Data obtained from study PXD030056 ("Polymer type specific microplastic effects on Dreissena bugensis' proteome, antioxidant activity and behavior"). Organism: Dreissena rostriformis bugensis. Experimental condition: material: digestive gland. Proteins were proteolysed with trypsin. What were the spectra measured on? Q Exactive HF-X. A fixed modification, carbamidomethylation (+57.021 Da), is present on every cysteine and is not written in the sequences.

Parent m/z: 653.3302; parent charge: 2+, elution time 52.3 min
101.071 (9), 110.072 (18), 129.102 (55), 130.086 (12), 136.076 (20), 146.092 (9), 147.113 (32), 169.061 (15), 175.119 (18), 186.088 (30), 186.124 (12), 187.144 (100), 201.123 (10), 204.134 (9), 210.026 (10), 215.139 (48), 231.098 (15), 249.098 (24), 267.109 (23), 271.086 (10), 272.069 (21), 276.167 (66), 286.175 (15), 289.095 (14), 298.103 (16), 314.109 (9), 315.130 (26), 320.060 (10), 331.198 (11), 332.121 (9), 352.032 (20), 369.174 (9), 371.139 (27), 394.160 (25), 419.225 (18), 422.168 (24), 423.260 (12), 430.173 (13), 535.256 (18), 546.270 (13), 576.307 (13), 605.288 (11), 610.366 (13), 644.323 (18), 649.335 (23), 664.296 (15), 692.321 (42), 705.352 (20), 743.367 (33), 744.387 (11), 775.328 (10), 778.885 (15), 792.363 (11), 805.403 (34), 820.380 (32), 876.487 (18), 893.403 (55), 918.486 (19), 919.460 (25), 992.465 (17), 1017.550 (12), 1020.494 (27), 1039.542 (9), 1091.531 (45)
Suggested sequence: QCVIISGESGAGK
Confidence in the match: 0.99
Formula: C53H92N16O20S
Cleavages seen: 8 of 12
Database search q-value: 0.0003
Observed mass: 1304.646 Da
Residues whose order the peaks leave open: Q1-C2, G7-E8, S9-A11
Annotated peaks: 101.071: a1, 129.102: y1-H2O, 130.086: y1-NH3, 147.113: y1, 186.124: y2-H2O, 204.134: y2, 271.086: b2-H2O, 272.069: b2-NH3, 289.095: b2, 371.139: b3-NH3, 419.225: y5, 605.288: y7, 644.323: parent-H2O^2, 692.321: y8, 805.403: y9, 918.486: y10, 1017.550: y11
Likely interfering peptide: ANEVTQEICDK (2+), giving 186.088: b2, 315.130: b3, 422.168: y3, 535.256: y4, 664.296: y5, 893.403: y7, 992.465: y8